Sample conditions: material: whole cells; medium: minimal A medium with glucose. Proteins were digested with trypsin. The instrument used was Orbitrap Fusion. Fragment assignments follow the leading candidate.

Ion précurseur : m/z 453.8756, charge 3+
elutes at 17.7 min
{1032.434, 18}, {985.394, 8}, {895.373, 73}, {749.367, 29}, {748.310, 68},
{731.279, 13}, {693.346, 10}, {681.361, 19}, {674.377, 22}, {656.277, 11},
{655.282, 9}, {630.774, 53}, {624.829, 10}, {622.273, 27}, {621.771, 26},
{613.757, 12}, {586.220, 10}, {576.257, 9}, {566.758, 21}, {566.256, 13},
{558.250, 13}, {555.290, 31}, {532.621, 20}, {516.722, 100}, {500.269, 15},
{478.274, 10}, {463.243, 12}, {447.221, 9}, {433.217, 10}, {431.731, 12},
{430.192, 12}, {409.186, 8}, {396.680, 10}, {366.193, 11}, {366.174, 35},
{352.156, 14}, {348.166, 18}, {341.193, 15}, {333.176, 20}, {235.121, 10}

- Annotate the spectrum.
    333.176 y3 +GEK
  447.221 y4 +N
  576.257 y5 +E
  748.310 y7 +GD
  895.373 y8 +F
  1032.434 y9 +H
  516.722 y9++
  566.256 y10++ +V
  630.774 y11++ +E
  430.192 y4-NH3
  558.250 y5-H2O
  731.279 y7-NH3
  621.771 y11-H2O++
  622.273 y11-NH3++
  348.166 internal EVH-H2O
  366.174 internal EVH

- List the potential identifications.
  VEVHFGDENGEK
Estimated probability: 99%

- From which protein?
  Sigma 54 modulation protein / S30EA ribosomal protein (BB050_01284, A0AAC9CYR7, Flavobacterium anhuiense), residues 39 to 50.